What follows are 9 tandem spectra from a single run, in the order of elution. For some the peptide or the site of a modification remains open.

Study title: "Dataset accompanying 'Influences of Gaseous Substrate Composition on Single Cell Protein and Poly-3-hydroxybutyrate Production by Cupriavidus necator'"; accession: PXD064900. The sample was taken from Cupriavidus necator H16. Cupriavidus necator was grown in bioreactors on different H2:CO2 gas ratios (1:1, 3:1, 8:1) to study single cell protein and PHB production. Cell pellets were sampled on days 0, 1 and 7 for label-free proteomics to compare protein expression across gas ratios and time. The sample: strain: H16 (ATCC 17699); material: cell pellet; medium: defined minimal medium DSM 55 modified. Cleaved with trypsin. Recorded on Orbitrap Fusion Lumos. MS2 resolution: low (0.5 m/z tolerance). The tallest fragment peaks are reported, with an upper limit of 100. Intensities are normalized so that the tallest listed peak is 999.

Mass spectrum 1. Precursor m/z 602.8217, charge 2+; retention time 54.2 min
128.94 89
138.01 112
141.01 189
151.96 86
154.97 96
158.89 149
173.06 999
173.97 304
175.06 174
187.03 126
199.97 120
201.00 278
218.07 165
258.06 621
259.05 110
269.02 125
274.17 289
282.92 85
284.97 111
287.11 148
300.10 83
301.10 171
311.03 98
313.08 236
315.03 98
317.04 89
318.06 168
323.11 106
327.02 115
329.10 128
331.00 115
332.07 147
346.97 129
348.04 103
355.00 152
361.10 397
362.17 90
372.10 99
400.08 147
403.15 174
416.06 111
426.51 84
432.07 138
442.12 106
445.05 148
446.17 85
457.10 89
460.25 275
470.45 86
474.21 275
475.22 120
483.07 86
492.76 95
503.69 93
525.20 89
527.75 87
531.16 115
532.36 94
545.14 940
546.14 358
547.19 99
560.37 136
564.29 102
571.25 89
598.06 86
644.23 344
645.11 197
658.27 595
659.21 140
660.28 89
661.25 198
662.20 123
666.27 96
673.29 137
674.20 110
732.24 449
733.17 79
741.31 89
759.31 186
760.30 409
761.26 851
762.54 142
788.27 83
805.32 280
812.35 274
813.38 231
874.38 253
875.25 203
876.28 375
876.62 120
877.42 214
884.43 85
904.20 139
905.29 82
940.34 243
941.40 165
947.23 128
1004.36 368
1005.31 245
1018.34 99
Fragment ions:
- a(2)+, 173.06
- b(2)+, 201.00
- y(2)+, 218.07
- b(3)+, 258.06
- a(4)+, 301.10
- b(4)-H2O+, 311.03
- b(4)+, 329.10
- a(5)+, 372.10
- b(5)+, 400.08
- y(4)+, 403.15
- y(5)-NH3+, 457.10
- y(5)+ or y(10)++, 474.21
- y(6)+, 545.14
- y(6)+ iso1, 546.14
- y(7)+, 658.27
- y(7)+ iso1, 659.21
- y(8)-NH3+, 788.27
- y(8)+, 805.32
- y(9)+, 876.28
- y(11)+, 1004.36
- y(11)+ iso1, 1005.31
Possible sequences: {"SLGAAM[+15.9949]IAAGQAK": "confident"}
Molecular formula: C50H89N15O17S; Residues the ladder does not order: S1-L2, G10-Q11, A12-K13

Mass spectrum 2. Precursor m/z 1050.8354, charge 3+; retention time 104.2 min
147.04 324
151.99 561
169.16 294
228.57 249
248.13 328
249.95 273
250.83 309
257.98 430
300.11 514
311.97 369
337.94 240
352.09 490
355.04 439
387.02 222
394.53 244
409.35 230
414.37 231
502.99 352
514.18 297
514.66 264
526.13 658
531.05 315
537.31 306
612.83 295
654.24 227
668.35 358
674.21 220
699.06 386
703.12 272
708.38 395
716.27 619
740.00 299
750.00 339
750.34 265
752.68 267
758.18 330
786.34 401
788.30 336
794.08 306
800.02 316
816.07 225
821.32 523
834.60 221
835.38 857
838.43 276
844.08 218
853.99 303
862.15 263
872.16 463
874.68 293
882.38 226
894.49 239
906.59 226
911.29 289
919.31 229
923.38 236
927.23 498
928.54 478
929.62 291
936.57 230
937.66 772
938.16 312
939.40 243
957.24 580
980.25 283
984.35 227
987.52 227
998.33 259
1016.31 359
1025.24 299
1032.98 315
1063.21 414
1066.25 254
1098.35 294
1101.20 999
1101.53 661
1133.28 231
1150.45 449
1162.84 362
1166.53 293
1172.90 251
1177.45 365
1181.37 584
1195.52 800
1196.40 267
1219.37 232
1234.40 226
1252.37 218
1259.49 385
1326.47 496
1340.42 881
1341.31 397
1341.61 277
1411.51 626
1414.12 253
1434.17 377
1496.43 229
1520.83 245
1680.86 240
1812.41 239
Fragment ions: nothing assigned
Possible sequences: not identified

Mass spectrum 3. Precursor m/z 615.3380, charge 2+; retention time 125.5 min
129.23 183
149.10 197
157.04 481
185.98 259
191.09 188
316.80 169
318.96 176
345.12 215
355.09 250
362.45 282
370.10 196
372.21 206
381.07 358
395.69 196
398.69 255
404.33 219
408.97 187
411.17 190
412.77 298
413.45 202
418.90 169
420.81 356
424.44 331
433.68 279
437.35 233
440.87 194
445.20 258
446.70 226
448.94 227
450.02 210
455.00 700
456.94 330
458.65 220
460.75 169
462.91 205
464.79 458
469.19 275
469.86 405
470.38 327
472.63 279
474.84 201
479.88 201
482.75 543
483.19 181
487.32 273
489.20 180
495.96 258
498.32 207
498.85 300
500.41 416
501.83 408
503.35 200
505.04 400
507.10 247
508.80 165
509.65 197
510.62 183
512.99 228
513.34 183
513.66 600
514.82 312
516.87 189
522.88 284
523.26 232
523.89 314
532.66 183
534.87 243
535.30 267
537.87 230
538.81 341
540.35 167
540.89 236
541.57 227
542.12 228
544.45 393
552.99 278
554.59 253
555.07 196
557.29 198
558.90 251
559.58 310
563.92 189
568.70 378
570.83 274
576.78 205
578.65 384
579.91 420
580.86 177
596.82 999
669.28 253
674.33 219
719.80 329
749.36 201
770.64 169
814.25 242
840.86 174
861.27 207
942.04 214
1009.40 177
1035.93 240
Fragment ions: nothing assigned
Possible sequences: no reliable match

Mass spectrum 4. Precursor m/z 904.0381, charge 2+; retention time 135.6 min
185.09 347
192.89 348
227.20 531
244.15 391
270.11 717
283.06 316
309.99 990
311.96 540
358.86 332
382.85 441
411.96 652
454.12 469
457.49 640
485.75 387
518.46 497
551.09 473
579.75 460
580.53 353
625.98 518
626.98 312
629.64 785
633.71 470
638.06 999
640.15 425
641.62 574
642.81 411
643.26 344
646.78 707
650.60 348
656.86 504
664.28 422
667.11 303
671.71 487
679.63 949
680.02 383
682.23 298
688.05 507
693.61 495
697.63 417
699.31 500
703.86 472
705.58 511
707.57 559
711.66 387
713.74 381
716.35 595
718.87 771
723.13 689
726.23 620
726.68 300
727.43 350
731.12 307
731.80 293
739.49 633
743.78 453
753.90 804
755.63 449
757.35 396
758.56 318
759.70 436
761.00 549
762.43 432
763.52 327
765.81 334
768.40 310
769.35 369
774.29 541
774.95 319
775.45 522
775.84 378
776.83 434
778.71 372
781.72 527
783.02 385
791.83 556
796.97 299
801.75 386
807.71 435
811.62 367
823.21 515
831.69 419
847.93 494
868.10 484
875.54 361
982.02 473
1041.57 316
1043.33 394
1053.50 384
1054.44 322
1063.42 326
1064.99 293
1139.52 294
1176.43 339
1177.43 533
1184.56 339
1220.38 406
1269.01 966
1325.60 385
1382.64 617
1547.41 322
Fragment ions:
- b(2)+, 227.20
- y(2)+, 244.15
- b(8)+, 739.49
- y(14)+, 1325.60
- y(15)+, 1382.64
Possible sequences: {"ILVVGGSLGAAALNEVVPK": "tentative"}

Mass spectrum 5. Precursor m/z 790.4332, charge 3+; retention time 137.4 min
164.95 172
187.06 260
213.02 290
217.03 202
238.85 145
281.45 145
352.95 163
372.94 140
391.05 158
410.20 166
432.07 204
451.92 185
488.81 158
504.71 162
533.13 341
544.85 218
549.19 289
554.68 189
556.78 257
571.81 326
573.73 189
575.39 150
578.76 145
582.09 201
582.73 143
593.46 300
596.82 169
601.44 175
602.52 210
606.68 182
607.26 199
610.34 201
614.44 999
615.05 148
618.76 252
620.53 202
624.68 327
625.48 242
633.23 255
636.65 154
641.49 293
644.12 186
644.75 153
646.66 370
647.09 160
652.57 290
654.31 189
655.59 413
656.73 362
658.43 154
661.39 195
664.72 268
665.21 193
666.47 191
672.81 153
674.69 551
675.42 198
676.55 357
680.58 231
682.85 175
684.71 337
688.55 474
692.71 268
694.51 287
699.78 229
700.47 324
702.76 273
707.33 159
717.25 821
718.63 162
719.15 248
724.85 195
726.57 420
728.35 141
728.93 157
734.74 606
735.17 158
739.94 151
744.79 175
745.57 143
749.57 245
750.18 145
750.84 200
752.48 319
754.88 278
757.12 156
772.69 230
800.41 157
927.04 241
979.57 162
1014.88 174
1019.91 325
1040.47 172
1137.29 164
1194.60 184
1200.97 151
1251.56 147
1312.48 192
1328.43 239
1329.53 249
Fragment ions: nothing assigned
Possible sequences: not identified

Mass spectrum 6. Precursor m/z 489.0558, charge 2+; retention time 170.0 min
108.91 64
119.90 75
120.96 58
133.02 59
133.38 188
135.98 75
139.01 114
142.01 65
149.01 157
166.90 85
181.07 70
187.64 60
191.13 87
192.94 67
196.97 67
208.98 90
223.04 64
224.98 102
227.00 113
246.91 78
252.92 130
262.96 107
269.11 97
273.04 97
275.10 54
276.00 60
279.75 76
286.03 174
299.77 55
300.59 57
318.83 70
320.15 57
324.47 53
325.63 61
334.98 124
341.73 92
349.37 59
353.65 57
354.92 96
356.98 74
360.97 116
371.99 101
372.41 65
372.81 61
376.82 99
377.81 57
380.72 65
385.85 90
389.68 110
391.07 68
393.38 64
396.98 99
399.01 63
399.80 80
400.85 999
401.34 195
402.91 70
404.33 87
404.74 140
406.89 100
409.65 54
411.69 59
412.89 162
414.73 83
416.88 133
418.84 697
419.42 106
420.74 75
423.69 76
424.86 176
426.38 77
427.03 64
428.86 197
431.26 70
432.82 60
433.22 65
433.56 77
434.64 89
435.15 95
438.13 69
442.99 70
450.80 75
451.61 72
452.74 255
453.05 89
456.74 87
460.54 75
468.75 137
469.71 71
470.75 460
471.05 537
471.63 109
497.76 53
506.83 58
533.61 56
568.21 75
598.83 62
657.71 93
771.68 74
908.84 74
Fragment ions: nothing assigned
Possible sequences: no peptide assigned

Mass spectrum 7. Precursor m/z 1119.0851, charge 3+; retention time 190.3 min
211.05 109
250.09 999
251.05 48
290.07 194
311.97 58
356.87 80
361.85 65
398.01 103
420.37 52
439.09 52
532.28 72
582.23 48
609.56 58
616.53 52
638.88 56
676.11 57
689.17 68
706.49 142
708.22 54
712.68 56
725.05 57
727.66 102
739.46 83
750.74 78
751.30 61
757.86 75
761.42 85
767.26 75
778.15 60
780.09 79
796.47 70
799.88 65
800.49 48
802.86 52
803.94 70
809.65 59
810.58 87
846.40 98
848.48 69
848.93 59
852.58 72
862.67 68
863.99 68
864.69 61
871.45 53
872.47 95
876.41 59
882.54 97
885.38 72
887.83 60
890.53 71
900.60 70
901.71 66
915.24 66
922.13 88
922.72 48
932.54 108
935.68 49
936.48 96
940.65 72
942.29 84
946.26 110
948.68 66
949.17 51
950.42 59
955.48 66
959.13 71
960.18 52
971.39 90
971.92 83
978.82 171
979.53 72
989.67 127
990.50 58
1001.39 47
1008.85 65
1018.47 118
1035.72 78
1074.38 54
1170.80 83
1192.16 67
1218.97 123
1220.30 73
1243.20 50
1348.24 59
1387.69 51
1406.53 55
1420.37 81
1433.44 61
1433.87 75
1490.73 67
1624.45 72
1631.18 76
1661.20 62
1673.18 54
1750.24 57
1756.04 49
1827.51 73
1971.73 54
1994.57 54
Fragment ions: nothing assigned
Possible sequences: none found

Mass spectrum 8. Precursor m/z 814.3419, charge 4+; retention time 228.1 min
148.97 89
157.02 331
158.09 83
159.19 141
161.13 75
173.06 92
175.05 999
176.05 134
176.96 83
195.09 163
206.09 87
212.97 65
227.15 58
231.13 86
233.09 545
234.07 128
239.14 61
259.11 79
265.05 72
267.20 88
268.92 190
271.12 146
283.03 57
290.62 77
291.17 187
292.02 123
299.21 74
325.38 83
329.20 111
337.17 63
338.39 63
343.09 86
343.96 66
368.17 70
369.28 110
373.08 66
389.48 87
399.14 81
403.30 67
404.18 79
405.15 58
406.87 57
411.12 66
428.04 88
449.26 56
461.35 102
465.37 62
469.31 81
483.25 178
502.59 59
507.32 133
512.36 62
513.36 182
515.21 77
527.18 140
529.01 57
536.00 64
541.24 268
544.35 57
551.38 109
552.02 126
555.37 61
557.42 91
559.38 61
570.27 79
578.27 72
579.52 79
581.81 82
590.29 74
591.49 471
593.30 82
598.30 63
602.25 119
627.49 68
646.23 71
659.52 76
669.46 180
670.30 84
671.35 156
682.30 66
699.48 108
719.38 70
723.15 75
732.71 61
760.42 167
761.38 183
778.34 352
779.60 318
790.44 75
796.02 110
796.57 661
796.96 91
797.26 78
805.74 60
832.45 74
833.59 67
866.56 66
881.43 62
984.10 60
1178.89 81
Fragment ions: nothing assigned
Possible sequences: not identified

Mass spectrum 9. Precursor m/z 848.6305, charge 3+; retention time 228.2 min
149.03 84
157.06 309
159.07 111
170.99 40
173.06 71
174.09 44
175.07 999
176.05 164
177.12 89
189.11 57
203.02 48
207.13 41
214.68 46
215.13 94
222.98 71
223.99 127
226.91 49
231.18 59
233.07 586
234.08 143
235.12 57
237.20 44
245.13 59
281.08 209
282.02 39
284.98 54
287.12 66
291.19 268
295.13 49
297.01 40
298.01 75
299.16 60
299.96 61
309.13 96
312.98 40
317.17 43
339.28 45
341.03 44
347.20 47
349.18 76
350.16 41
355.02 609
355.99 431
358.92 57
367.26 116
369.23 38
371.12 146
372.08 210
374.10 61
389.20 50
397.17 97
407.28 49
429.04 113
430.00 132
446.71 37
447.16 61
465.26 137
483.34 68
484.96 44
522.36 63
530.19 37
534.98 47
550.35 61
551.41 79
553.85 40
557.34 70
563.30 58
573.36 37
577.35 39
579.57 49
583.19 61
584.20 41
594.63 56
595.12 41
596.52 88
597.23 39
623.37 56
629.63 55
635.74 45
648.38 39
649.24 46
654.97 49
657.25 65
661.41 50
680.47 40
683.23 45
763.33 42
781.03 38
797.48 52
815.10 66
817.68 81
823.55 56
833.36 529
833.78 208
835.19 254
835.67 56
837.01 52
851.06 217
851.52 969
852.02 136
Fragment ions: nothing assigned
Possible sequences: no reliable match